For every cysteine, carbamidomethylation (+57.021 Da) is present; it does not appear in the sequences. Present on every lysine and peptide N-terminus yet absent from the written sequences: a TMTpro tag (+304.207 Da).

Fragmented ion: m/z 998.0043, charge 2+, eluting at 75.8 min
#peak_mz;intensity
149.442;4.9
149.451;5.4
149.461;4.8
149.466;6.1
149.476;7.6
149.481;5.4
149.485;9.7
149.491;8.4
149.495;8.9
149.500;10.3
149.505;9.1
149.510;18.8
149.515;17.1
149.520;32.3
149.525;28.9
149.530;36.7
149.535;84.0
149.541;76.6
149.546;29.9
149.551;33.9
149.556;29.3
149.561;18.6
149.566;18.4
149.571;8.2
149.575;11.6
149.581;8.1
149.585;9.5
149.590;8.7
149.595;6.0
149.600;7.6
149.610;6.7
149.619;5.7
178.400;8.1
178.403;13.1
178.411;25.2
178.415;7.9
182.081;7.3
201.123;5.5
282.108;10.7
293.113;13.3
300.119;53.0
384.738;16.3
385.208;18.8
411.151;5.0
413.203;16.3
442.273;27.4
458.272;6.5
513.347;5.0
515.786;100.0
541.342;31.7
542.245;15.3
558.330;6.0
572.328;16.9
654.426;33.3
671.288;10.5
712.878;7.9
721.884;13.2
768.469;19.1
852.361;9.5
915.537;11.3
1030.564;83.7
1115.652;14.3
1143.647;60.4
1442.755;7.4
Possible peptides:
1. HVINFDLPSDIEEY	0.99
PTMs: only the fixed ones
Molecular formula: C85[13C]7H136N18[15N]2O29
Monoisotopic mass: 1993.9958 Da
Matched intensity: 37%
Bond coverage: 9 of 13
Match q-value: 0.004
Measured neutral mass: 1993.994 Da
Specificity: one end was not made by the enzyme
Fragment annotation:
* 182.08 = y_1
* 282.11 = internal-PSD-18
* 293.11 = y_2-18
* 300.12 = internal-PSD
* 413.20 = internal-DLPS
* 442.27 = b_1
* 513.35 = a_2
* 541.34 = b_2
* 542.25 = internal-PSDIE
* 572.33 = b_7^2
* 654.43 = b_3
* 671.29 = internal-PSDIEE
* 712.88 = b_10-18^2
* 721.88 = b_10^2
* 768.47 = b_4
* 852.36 = y_7
* 915.54 = b_5
* 1030.56 = b_6
* 1115.65 = a_7
* 1143.65 = b_7
* 1442.76 = b_10

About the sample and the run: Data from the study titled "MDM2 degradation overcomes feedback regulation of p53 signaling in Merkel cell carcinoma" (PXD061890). The biological source of the sample is Homo sapiens. The proteins had been digested by trypsin. Setup: Orbitrap Fusion Lumos, HCD.